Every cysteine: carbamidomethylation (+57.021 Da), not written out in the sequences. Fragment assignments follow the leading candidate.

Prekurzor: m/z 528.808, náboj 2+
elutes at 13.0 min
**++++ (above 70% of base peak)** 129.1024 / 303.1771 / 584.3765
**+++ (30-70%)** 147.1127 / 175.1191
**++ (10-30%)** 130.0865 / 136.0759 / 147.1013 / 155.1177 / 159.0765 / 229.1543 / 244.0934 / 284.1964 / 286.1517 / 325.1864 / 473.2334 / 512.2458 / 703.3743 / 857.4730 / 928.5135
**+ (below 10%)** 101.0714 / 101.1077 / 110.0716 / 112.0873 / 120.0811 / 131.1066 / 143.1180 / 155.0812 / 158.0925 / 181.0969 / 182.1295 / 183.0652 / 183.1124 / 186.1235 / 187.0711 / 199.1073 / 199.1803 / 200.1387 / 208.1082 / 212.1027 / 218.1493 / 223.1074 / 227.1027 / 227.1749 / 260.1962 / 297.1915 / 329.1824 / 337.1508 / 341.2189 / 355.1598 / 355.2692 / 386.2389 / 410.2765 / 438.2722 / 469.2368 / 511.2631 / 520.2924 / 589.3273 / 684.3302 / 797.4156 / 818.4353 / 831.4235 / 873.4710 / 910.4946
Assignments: 147.1127 (y1+), 260.1962 (y2+), 584.3765 (y6+), 857.4730 (y9+), 928.5135 (y10+), 200.1387 (b2+), 473.2334 (b5+), 684.3302 (b8+), 797.4156 (b9+), 910.4946 (b10+), 129.1024 (y1-H2O+), 130.0865 (y1-NH3+), 355.2692 (y3-H2O+), 182.1295 (b2-H2O+), 183.1124 (b2-NH3+), 101.1077 (a1+), 520.2924 (precursor-NH3++), 212.1027 (PGG internal), 284.1964 (GLL internal), 325.1864 (PGGL internal), 341.2189 (GGLL internal), 438.2722 (PGGLL internal)
Top candidate: KAASDPGGLLK (confidence 99%)
Modifications: none
Matched intensity: 47%
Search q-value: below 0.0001
Protein match: Fungal lipase-type domain-containing protein (CHLRE_09g390615v5, A0A2K3DE56)
Position in protein: 385-395
Order not fixed by the main ion series: A3-D5, P6-G8

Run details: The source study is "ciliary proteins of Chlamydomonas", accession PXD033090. Taxonomy: Chlamydomonas reinhardtii. Sample details: strain: 21gr (CC-1690, mt+); genotype: wild type; material: cilia. Digestion protease: trypsin. Acquisition: HCD on Q Exactive HF.